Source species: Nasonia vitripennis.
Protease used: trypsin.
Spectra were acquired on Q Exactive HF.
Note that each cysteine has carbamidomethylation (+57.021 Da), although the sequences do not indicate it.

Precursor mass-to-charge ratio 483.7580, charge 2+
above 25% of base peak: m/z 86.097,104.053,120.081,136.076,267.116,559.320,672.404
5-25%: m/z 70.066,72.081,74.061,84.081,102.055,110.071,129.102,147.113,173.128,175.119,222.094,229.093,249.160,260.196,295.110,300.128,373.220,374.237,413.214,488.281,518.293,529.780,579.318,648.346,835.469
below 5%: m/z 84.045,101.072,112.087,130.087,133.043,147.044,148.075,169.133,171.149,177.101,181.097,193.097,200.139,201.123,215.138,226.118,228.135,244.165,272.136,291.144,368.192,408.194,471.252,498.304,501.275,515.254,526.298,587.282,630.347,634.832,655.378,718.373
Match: MYLANNLK (99%)
Calculated mass: 965.5004 Da
Precursor neutral mass: 965.501 Da
Annotated peaks:
- K-NH3 immonium, 84.081
- L/I immonium, 86.097
- M immonium, 104.053
- y1-H2O, 129.102
- y1-NH3, 130.087
- Y immonium, 136.076
- y1, 147.113
- int NL-CO, 200.139
- int NL, 228.135
- int NN, 229.093
- y2, 260.196
- a2, 267.116
- b2, 295.110
- int ANN, 300.128
- y3, 374.237
- b3, 408.194
- int LANN, 413.214
- y4-NH3, 471.252
- y4, 488.281
- y5, 559.320
- y6-NH3, 655.378
- y6, 672.404
- y7, 835.469